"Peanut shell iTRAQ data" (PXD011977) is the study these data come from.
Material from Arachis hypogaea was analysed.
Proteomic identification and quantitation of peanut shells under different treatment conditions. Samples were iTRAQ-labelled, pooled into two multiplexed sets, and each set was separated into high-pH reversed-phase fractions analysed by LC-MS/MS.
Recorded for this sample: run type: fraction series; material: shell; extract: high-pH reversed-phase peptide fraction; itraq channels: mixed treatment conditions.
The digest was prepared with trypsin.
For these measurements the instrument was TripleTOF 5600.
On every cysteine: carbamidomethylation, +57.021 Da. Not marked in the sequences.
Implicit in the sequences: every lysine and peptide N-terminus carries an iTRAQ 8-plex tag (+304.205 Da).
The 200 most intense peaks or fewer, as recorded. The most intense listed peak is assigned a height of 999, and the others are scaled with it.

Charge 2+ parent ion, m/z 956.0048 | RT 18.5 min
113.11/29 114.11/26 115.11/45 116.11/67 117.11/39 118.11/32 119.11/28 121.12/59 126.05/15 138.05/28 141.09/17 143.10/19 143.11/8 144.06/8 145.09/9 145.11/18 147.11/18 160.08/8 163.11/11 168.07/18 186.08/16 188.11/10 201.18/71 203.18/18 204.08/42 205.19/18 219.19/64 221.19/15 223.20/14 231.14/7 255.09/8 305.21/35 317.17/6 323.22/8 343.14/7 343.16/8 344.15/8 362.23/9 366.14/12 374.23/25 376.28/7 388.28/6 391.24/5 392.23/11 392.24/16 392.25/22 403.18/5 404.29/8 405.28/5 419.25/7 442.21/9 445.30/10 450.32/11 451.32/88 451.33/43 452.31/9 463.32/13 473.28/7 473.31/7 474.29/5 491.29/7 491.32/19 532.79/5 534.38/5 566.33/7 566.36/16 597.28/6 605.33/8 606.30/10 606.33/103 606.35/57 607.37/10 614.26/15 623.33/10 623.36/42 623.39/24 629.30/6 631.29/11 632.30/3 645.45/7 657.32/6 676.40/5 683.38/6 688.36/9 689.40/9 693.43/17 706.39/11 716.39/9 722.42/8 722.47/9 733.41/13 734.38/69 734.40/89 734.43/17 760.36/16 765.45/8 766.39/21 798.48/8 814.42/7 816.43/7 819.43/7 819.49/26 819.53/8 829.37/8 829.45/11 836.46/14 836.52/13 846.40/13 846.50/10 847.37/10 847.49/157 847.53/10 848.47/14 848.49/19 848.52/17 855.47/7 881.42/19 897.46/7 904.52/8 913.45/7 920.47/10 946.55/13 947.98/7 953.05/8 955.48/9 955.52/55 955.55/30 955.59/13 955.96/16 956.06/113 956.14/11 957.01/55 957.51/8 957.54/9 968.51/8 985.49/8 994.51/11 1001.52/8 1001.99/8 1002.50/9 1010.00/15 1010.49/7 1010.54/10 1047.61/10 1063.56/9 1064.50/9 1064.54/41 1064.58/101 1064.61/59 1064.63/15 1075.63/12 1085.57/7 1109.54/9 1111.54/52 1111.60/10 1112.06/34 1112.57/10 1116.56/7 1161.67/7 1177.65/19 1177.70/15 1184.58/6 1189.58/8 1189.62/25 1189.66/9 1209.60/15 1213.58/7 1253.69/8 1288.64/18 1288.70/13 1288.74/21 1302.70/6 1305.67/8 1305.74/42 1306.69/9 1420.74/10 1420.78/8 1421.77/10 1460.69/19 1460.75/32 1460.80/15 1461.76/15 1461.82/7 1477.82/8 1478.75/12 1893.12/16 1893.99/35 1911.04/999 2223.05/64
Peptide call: SVDQLPMNVGDK
Posterior probability: 0.99
Error: -23.1 ppm; Matched intensity: 26%; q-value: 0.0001
Assigned peaks: 113.11 tag reporter | 114.11 tag reporter | 115.11 tag reporter | 116.11 tag reporter | 117.11 tag reporter | 118.11 tag reporter | 119.11 tag reporter | 121.12 tag reporter | 305.21 cleaved tag | 392.24 b1 | 442.21 internal-PMNV | 451.32 y1 | 463.32 a2 | 473.31 b2-H2O | 491.32 b2 | 532.79 y7++ | 566.36 y2 | 606.35 b3 | 614.26 internal-PMNVGD | 623.36 y3 | 716.39 b4-H2O | 734.40 b4 | 819.49 a5 | 847.49 b5 | 848.49 b5 M+1 | 1064.58 y7 | 1177.65 y8 | 1189.62 b8 | 1288.70 b9 | 1305.74 y9 | 1420.74 y10 | 1460.75 b11 | 1461.76 b11 M+1